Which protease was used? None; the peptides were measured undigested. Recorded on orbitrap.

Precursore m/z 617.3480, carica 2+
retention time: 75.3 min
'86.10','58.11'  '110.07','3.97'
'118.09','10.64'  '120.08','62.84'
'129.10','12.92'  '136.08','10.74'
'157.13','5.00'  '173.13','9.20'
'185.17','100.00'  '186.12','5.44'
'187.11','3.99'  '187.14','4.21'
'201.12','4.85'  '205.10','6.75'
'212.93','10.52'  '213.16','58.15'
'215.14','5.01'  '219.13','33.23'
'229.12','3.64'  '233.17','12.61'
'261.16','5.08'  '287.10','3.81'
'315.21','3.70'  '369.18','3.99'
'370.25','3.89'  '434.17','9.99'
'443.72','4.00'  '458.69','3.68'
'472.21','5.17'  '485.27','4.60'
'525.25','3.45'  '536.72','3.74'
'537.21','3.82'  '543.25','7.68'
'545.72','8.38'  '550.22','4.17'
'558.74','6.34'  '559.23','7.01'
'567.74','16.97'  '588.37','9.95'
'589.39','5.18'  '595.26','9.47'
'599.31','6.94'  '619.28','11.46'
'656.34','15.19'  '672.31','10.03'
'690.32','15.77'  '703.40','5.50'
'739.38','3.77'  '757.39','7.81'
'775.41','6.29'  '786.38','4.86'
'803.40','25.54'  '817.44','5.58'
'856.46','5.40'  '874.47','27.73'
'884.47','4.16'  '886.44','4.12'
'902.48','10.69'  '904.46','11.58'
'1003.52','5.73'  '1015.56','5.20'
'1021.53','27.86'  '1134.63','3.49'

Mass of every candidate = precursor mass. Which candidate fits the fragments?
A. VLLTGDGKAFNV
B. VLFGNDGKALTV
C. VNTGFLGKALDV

Candidate B: VLFGNDGKALTV.

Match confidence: 0.99
Peaks accounted for:
  86.10 Imm-L/I
  118.09 y1+
  120.08 Imm-F
  185.17 a2+
  186.12 int. GK
  187.14 int. LT-CO
  201.12 y2-H2O+
  205.10 int. FG
  213.16 b2+
  215.14 int. LT
  219.13 y2+
  233.17 int. LF-CO
  261.16 int. LF
  287.10 int. GND
  434.17 int. FGND
  588.37 y6+
  703.40 y7+
  817.44 y8+
  856.46 y9-H2O+
  874.47 y9+
  884.47 b9-H2O+
  902.48 b9+
  1003.52 y10-H2O+
  1015.56 b10+
  1021.53 y10+
  1134.63 y11+